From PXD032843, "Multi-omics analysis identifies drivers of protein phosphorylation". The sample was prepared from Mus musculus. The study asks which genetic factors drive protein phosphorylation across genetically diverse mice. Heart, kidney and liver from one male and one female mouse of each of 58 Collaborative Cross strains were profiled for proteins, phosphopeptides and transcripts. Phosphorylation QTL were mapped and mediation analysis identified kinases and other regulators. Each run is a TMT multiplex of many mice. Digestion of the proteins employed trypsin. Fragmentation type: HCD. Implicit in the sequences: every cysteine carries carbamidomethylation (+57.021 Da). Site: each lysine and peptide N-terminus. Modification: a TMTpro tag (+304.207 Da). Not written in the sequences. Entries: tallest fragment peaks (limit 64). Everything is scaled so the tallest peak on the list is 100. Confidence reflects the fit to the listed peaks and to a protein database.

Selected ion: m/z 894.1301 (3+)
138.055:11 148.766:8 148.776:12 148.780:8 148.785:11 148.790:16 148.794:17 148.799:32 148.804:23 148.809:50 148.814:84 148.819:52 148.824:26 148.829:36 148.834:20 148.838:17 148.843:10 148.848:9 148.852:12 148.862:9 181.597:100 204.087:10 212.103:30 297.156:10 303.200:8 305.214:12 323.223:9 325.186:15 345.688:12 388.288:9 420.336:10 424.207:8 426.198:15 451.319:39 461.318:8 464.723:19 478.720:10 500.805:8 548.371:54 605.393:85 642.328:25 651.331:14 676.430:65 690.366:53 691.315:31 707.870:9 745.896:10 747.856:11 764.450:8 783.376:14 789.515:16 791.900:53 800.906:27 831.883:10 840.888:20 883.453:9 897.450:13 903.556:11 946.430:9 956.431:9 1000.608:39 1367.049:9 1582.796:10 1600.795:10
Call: RCS(ph)PAPAQELADPNLAGPK
Confidence in the match: 99%
Molecular formula: C100[13C]14H189N28[15N]4O37PS
Calculated mass: 2679.3701 Da
Protein: Unconventional myosin-XVIIIa (Myo18a, A0A4Y5WWJ7)
Organism: Mus musculus
Stretches of unproven order: C2-A5, P6-E9
Peak labels:
m/z 212.103: PN internal
m/z 297.156: PAQ internal
m/z 303.200: y3++
m/z 305.214: tag ion
m/z 325.186: PNL internal
m/z 345.688: b3-H3PO4++
m/z 426.198: PAQE internal
m/z 451.319: y1
m/z 461.318: b1
m/z 478.720: b5++
m/z 500.805: y7++
m/z 548.371: y2
m/z 605.393: y3
m/z 642.328: b9-H3PO4++
m/z 676.430: y4
m/z 690.366: b3-H3PO4
m/z 691.315: b9++
m/z 747.856: b10++
m/z 783.376: b11++
m/z 789.515: y5
m/z 791.900: b12-H3PO4++
m/z 831.883: b12-H2O++
m/z 840.888: b12++
m/z 897.450: b14-H3PO4++
m/z 903.556: y6
m/z 946.430: b14++
m/z 956.431: b5
m/z 1000.608: y7
m/z 1582.796: b12-H3PO4